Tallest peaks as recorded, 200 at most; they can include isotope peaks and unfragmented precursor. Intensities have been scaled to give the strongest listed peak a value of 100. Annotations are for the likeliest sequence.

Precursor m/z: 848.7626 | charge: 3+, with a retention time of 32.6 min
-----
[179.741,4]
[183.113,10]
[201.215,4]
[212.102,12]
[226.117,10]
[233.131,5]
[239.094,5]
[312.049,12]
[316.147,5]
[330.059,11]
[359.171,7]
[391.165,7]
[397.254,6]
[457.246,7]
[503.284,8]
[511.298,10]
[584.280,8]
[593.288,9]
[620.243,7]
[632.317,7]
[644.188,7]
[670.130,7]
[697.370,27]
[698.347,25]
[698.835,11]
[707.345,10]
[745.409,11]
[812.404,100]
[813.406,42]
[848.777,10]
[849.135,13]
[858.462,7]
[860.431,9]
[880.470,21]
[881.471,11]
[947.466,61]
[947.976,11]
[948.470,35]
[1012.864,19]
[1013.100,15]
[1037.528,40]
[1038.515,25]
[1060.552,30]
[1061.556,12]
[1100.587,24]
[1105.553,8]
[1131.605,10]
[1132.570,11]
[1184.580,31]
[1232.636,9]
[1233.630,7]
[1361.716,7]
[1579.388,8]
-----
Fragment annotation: y4 (503.284), y5 (632.317), y6 (745.409), y7 (860.431), y8 (947.466), y9 (1060.552), y10 (1131.605), y11 (1232.636), b3 (397.254), b4 (511.298), b5 (697.370), b6 (812.404), b8 (1037.528), b9 (1184.580), b11 2+ (707.345), b9-NH3 2+ (584.280), b11-H2O 2+ (698.347), b11-NH3 2+ (698.835), int PQ (226.117), b6 isotope (813.406), y8 isotope (948.470), y9 isotope (1061.556), y11 isotope (1233.630)
Proposed peptide: (+27.99)-RLVNWDPQFQTAISDLEVEQK
Match probability: 0.80
Lower-ranked matches: another sequence or form (prob. 0.20)

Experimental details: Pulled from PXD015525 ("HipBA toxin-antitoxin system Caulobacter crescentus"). Taxonomy: Caulobacter vibrioides NA1000. Sample conditions: strain: NA1000; material: cells; genotype: wild type; time: exponential phase; medium: PYE; extract: SCX fraction, IMAC phosphopeptide enrichment. Proteolysis: trypsin. Fragmentation was carried out by HCD, with Q Exactive as the instrument.